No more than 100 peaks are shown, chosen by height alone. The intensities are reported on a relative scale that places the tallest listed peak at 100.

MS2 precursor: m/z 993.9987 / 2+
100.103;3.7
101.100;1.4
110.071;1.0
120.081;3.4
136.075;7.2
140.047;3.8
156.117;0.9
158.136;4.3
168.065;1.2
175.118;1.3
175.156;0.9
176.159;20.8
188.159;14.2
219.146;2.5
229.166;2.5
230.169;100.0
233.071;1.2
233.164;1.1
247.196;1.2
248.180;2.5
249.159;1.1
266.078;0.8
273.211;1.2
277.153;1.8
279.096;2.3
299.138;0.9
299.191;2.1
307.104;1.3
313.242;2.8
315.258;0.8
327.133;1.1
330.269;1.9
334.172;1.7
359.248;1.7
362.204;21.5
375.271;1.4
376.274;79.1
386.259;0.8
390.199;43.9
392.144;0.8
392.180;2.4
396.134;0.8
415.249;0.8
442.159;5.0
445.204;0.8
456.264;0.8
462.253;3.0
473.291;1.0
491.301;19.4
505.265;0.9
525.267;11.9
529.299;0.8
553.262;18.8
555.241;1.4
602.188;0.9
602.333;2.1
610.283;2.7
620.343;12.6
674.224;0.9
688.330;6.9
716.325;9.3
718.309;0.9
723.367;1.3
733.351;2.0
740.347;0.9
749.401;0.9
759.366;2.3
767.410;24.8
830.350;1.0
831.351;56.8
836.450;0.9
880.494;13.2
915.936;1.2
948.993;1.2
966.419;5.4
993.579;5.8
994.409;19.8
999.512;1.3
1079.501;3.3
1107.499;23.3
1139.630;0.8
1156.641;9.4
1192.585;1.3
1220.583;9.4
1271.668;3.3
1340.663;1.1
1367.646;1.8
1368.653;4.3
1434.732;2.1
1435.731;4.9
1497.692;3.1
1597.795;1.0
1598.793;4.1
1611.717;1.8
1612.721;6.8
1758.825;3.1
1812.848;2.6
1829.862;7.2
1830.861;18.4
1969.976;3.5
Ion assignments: y1+ 376.274, y2+ 491.301, y3+ 620.343, y4+ 767.410, y5+ 880.494, y7+ 1156.641, y8+ 1271.668, y9+ 1434.732, y10+ 1597.795, b1+ 390.199, b2+ 553.262, b3+ 716.325, b4+ 831.351, b6+ 1107.499, b7+ 1220.583, b8+ 1367.646, b10+ 1611.717, y1-NH3+ 359.248, y2-H2O+ 473.291, y3-H2O+ 602.333, y4-H2O+ 749.401, a1+ 362.204, a2+ 525.267, a3+ 688.330, a6+ 1079.501, a7+ 1192.585, YL-CO internal 249.159, YL internal 277.153, YD internal 279.096, YY-CO internal 299.138, YY internal 327.133, FED internal 392.144, DYL internal 392.180, YYD internal 442.159, DYLI internal 505.265, YDYL internal 555.241, immonium F 120.081, immonium Y 136.075, tag ion 230.169
What it could be:
- [TMT6plex]-C[Carbamidomethyl]YYDYLIFEDK[TMT6plex]	0.99
Mods: a TMT 6/10/11-plex tag on the N-terminus, carbamidomethylation on C1 and a TMT 6/10/11-plex tag on K11
Formula: C88[13C]8H137N15[15N]2O26S
Error: -1.1 ppm
Matched intensity: 72%
Backbone bonds with an ion: 9 of 10
Protein match: Fz1-like protein (A0A1Q1N9P7)
Position in protein: 232-242
Precursor neutral mass: 1985.983 Da
Residues whose order the peaks leave open: Y5-L6

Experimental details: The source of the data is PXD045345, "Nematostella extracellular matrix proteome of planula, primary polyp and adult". The biological source of the sample is Nematostella vectensis. Sample conditions: material: decellularized mesoglea (extracellular matrix). Enzyme used for proteolysis: trypsin. The mass spectrometer was Q Exactive.